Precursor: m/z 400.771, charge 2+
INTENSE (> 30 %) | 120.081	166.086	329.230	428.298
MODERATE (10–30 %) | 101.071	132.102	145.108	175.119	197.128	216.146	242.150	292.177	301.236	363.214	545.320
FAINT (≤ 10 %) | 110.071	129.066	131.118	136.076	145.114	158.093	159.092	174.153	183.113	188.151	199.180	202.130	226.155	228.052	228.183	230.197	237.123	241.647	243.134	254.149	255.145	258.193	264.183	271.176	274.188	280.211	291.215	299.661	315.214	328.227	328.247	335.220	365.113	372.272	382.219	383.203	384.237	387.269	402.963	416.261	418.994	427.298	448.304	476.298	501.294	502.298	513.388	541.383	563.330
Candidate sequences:
- (+144.10)-LLGAAVI, speculative, 20%
- (+144.10)-LIGAAVI, speculative, 20%
- (+144.10)-LLGAAVL, speculative, 20%
These differ only by I and L, which have the same mass.
Peak annotations under the best match:
132.102: y1
258.193: b1
428.298: b3
230.197: a1
145.108: whole tag

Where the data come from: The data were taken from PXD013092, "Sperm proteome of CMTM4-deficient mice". The material is from Mus musculus. Sample details: material: sperm; itraq mix: Cmtm4 knockout and wild type. Enzymatic digestion was performed using trypsin. The experiment used Q Exactive as its mass spectrometer.